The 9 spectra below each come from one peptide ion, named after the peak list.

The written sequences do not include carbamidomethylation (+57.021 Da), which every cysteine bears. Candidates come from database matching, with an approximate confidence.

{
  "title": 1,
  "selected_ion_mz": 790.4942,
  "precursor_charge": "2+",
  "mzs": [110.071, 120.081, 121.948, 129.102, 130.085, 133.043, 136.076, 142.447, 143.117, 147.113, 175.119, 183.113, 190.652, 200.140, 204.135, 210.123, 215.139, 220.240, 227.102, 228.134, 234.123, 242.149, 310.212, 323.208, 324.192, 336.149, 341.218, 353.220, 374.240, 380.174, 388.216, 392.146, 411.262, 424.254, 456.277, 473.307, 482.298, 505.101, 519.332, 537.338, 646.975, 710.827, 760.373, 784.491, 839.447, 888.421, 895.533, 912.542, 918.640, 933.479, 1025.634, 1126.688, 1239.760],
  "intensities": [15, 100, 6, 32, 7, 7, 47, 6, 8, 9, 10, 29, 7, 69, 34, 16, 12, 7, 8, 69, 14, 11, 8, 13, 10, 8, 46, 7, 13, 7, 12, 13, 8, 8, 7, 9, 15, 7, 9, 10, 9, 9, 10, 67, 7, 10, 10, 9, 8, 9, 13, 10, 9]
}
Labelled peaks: y1 +K (147.11), y2 +G (204.14), y4 +AV (374.24), y5 +V (473.31), y8 +PTL (784.49), y9 +Q (912.54), y10 +L (1025.63), y11 +T (1126.69), y12 +L (1239.76), b2 +QV (228.13), b3 +I (341.22), y1-H2O (129.10), y1-NH3 (130.09), y5-NH3 (456.28), b2-H2O (210.12), b3-H2O (323.21), b3-NH3 (324.19), b5-H2O (537.34), a2 (200.14), internal-LT (215.14), internal-LQ (242.15), internal-PTLV (411.26), internal-PTLVA (482.30)
Candidates, best first:
#1 QVILTLQPTLVAVGK	99%
Chemical formula: C73H130N18O20
Calculated monoisotopic mass: 1578.9709 Da

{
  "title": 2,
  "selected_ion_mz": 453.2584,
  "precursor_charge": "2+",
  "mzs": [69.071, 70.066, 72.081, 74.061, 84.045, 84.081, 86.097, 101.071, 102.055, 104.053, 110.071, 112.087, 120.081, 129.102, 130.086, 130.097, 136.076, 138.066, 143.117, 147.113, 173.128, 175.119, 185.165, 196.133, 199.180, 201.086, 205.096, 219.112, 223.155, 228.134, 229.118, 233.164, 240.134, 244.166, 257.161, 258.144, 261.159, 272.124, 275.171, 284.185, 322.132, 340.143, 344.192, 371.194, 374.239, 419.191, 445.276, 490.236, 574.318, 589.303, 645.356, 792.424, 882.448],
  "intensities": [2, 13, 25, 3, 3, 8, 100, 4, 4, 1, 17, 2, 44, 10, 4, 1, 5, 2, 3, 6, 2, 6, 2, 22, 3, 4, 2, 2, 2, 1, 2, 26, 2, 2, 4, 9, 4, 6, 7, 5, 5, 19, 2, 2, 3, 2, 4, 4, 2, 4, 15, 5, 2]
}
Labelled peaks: y1 +K (147.11), y2 +Q (275.17), y3 +V (374.24), y4 +A (445.28), y5 +E (574.32), y6 +A (645.36), y7 +F (792.42), b2 +LF (261.16), y1-H2O (129.10), y1-NH3 (130.09), y2-H2O (257.16), y2-NH3 (258.14), a2 (233.16), internal-AE (201.09), internal-FA (219.11), internal-VQ (228.13), internal-AEA (272.12), internal-AEAV (371.19), internal-FAEA (419.19), Imm-V (72.08), Imm-E-H2O (84.05), Imm-K-NH3 (84.08), Imm-L/I (86.10), Imm-Q (101.07), Imm-E (102.06), Imm-F (120.08)
Candidates, best first:
#1 LFAEAVQK	99%
Chemical formula: C42H68N10O12
Calculated monoisotopic mass: 904.5018 Da

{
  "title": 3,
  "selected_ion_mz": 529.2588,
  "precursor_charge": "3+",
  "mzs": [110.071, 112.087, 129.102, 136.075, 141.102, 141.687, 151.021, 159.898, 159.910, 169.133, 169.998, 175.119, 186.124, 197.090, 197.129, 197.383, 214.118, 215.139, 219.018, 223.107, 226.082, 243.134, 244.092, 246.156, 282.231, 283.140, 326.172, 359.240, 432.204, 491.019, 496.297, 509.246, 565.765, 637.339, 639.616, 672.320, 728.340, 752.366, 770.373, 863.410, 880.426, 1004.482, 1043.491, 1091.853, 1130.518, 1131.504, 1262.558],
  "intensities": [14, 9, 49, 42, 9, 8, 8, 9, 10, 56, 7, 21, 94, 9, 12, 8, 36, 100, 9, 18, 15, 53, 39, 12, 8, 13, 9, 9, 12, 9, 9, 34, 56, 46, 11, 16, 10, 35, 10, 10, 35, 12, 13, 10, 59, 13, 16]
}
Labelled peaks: y1 +R (175.12), y4 +GNY (509.25), y5 +K (637.34), y6 +D (752.37), y7 +Q (880.43), y8 +Y (1043.49), y9 +S (1130.52), y9 2+ (565.77), y11 2+ +NV (672.32), b2 +IE (243.13), y7-NH3 2+ (432.20), a2 (215.14), internal-KG (186.12), internal-NV (214.12), internal-EN-H2O (226.08), internal-EN (244.09), Imm-R-NH3 (112.09), Imm-Y (136.08)
Candidates, best first:
#1 IENVSYQDKGNYR	99%
Chemical formula: C68H104N20O24
Calculated monoisotopic mass: 1584.7532 Da

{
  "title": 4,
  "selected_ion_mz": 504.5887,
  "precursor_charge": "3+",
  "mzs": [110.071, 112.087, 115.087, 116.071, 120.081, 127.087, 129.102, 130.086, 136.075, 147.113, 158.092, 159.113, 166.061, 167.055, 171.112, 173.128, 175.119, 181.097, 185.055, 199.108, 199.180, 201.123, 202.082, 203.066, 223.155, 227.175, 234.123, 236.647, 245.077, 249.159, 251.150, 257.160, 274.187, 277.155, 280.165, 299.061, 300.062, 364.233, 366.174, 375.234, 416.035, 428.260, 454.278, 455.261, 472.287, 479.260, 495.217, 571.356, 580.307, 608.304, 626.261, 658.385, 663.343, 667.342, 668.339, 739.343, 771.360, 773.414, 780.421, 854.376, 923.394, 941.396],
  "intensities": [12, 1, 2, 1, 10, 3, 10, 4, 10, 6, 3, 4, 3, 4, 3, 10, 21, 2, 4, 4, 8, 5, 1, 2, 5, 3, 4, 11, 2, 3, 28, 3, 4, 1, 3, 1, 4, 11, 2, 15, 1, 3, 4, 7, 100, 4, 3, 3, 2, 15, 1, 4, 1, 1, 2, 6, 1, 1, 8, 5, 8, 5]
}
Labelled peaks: y1 +R (175.12), y2 +V (274.19), y3 +T (375.23), y4 +P (472.29), y4 2+ (236.65), y5 +V (571.36), y6 +S (658.39), y7 +D (773.41), b2 +LH (251.15), b3 +I (364.23), b4 +D (479.26), b5 +E (608.30), b6 +M (739.34), b7 +D (854.38), b8 +S (941.40), y1-NH3 (158.09), y2-NH3 (257.16), y4-H2O (454.28), y4-NH3 (455.26), b8-H2O (923.39), a2 (223.16), a5 (580.31), internal-PT-CO (171.11), internal-TV-CO (173.13), internal-PT-H2O (181.10), internal-DS-H2O (185.06), internal-PT (199.11), internal-TV (201.12), internal-DS (203.07), internal-DE (245.08), internal-HID (366.17), internal-HIDE (495.22), Imm-H (110.07), Imm-R-NH3 (112.09)
Candidates, best first:
#1 LHIDEMDSVPTVR	99%
Chemical formula: C64H106N18O22S
Calculated monoisotopic mass: 1510.7450 Da

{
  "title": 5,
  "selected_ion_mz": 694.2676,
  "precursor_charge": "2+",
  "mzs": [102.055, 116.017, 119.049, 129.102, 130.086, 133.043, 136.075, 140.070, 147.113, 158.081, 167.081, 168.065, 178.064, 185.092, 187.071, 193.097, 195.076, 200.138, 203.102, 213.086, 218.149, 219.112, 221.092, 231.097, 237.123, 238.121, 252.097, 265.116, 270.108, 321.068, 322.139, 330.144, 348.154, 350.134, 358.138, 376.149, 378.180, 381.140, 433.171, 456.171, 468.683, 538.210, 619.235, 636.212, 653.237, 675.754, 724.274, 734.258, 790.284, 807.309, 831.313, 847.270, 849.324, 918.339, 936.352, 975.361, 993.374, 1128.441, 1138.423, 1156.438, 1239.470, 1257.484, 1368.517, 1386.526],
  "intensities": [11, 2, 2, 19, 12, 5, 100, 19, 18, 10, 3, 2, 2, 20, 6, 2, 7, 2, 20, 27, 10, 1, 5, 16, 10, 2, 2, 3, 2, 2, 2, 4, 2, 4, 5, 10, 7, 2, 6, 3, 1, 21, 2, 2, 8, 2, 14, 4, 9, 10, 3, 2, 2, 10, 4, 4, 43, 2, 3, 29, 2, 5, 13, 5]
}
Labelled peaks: b2 +DP (213.09), b3 +G (270.11), b5 +EG (456.17), y3-NH3 (330.14), b2-H2O (195.08), b3-H2O (252.10), b4-H2O (381.14), a2 (185.09), Imm-E (102.06), Imm-C(cam) (133.04), Imm-Y (136.08)
Candidates, best first:
#1 DPGEGCYFDGDR	85%
Chemical formula: C57H78N16O23S
Calculated monoisotopic mass: 1386.5146 Da

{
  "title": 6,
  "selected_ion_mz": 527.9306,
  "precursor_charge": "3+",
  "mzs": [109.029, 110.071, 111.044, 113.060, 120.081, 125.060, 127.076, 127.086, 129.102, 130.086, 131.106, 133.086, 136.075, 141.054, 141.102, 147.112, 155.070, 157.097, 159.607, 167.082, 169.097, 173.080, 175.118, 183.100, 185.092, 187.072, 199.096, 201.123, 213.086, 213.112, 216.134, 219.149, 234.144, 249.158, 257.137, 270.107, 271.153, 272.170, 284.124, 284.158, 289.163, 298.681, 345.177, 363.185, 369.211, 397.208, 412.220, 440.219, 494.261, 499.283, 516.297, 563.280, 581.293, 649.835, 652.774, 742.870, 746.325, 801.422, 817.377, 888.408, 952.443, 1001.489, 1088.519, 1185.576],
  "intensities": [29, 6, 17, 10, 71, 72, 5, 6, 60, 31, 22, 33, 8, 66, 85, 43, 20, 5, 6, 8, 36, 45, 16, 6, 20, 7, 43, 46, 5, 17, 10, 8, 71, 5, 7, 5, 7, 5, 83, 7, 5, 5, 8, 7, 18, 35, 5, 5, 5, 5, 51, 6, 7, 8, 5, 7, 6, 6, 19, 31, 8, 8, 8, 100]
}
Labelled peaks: y1 +K (147.11), y9 (1088.52), y10 +P (1185.58), y11 2+ +L (649.84), b3 +[Acetyl]-PGS (284.12), b4 +L (397.21), b5 +P (494.26), y1-H2O (129.10), y1-NH3 (130.09), a2 (169.10), a4 (369.21)
Candidates, best first:
#1 [Acetyl]-PGSLPLNAEACWPK	90%
Chemical formula: C71H108N18O21S
Calculated monoisotopic mass: 1580.7657 Da

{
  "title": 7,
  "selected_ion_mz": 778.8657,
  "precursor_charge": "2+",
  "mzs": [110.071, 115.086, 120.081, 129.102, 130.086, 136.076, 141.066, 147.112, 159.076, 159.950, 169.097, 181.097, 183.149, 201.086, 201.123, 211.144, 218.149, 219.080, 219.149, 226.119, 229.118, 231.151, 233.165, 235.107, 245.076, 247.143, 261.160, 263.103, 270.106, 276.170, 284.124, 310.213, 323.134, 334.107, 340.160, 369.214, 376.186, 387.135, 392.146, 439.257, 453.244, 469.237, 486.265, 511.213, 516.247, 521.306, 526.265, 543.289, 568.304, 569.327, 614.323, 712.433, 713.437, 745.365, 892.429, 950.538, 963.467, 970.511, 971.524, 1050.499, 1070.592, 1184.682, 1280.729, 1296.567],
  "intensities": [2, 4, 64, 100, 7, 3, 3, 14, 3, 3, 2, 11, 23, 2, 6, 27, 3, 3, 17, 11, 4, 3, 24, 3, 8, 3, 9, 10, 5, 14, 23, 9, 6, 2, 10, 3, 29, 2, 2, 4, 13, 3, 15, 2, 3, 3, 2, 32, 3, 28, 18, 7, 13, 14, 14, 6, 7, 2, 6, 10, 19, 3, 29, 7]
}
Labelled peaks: y1 +K (147.11), y2 +A (218.15), y5 +PGN (486.27), y6 +G (543.29), y7 +A (614.32), y8 +M (745.37), y9 +F (892.43), y10 +A (963.47), y11 +S (1050.50), y13 +DM (1296.57), b2 +LF (261.16), b3 +D (376.19), y1-H2O (129.10), y1-NH3 (130.09), y2-NH3 (201.12), y5-NH3 (469.24), y6-NH3 (526.27), a2 (233.17), internal-AGP (226.12), internal-DMS (334.11), internal-PGNA (340.16), Imm-F (120.08)
Candidates, best first:
#1 LFDMSAFMAGPGNAK	99%
Chemical formula: C69H105N17O20S2
Calculated monoisotopic mass: 1555.7163 Da

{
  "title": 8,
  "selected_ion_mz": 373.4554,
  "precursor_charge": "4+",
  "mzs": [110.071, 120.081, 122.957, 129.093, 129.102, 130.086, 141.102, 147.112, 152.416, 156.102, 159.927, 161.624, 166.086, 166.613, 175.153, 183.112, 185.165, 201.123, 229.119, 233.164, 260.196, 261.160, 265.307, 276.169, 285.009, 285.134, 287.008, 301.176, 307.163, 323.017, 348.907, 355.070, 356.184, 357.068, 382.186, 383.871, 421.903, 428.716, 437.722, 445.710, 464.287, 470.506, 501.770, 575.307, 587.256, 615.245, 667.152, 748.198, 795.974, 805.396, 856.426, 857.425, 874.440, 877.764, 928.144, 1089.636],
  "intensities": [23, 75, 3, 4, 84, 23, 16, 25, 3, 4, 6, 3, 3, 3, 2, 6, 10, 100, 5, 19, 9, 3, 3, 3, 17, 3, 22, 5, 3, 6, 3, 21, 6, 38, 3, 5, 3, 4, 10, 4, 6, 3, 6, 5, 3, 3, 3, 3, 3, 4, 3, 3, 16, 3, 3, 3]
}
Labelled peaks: y1 +K (147.11), y2 +L (260.20), y4 +GF (464.29), y5 2+ +H (301.18), y5 3+ (201.12), y8 +DSA (874.44), y8 2+ (437.72), y9 2+ +K (501.77), y10 2+ +F (575.31), y10 3+ (383.87), b2 +DL (229.12), y1-H2O (129.10), y1-NH3 (130.09), y8-H2O (856.43), y8-NH3 (857.43), y8-H2O 2+ (428.72), internal-LF-CO (233.16), internal-LF (261.16), internal-FK (276.17), Imm-H (110.07), Imm-F (120.08)
Candidates, best first:
#1 DLLFKDSAHGFLK	99%
Chemical formula: C70H107N17O19
Calculated monoisotopic mass: 1489.7929 Da

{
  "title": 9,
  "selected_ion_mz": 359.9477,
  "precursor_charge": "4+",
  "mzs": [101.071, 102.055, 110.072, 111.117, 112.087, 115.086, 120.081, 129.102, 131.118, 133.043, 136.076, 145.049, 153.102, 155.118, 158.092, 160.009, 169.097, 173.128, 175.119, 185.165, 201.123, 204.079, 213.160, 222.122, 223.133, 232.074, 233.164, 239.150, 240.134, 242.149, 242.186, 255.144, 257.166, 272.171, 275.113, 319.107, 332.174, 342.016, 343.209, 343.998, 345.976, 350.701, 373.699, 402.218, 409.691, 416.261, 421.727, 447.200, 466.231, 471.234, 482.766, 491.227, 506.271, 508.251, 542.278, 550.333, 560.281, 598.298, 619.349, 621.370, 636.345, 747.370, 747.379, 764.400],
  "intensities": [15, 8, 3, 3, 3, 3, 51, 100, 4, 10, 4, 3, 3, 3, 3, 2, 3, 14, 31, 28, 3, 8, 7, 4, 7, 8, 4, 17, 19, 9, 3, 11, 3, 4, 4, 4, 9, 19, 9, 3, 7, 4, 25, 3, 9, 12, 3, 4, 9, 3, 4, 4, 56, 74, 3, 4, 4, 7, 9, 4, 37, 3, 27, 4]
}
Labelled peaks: y1 +R (175.12), y4 +FGE (508.25), y5 +K (636.35), y6 +Q (764.40), y8 2+ +SL (482.77), y10 2+ +CA (598.30), b2 +LK (242.19), b3 +C (402.22), b5 +AS (560.28), y1-NH3 (158.09), y4-NH3 (491.23), y6-NH3 (747.38), y6-H2O 2+ (373.70), b5-H2O (542.28), internal-CAS (319.11), internal-KCAS (447.20), Imm-Q (101.07), Imm-E (102.06), Imm-R-NH3 (112.09), Imm-F (120.08), Imm-C(cam) (133.04)
Candidates, best first:
#1 LKCASLQKFGER	99%
Chemical formula: C62H105N19O18S
Calculated monoisotopic mass: 1435.7606 Da

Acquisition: The sample was obtained from Homo sapiens. Label-free proteomics of cerebrospinal fluid from children with bacterial meningitis, viral meningitis and non-infected hospital controls. The aim is to find proteins that distinguish bacterial meningitis from the other groups as diagnostic biomarkers. Proteolysis was carried out with trypsin. Mass spectrometer used: Q Exactive. Multiply charged fragments may be listed at their singly charged m/z, since the data were charge-deconvoluted.